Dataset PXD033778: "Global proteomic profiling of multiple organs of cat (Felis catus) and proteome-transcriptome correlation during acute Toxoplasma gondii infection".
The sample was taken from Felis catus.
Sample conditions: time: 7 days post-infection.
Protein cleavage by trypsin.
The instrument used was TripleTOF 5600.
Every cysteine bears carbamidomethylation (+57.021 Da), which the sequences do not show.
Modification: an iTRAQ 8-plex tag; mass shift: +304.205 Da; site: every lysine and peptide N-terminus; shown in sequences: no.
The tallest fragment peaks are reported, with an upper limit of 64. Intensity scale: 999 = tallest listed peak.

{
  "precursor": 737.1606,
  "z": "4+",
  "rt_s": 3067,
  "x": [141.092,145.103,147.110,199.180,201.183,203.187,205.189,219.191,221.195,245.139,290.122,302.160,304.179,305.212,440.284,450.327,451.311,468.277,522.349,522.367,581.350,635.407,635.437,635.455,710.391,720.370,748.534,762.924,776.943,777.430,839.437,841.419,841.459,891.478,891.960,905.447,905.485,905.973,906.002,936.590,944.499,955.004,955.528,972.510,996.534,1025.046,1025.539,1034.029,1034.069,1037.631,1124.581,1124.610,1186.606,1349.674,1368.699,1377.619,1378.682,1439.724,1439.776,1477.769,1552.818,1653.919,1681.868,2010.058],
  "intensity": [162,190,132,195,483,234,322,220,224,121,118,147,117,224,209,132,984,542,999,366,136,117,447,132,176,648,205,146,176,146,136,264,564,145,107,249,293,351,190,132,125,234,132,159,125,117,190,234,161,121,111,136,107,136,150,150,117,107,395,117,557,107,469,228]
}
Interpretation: YLEEERPFAIEQVTGMLLAK, probability 99%
Error: -2.1 ppm; Share of listed intensity explained: 52%; Bonds covered: 17 of 19; From protein: Heat shock protein family A (Hsp70) member 4 like (HSPA4L, A0ABI7XGG8); Protein positions: 235-254; Neutral mass: 2944.613 Da; Order not shown by the fragments: E5-R6, P7-F8
Fragment annotation: y1 451.311, y2 522.349, y3 635.437, y4 748.534, y5++ 440.284, y6 936.590, y7 1037.631, b1 468.277, b2 581.350, b3 710.391, b4 839.437, b6 1124.581, b8 1368.699, b9 1439.724, b9++ 720.370, b10 1552.818, b11 1681.868, b11++ 841.419, b12++ 905.485, b13++ 955.004, b14 2010.058, b15++ 1034.029, b14-H2O++ 996.534, b15-H2O++ 1025.046, b15-NH3++ 1025.539, cleaved tag 305.212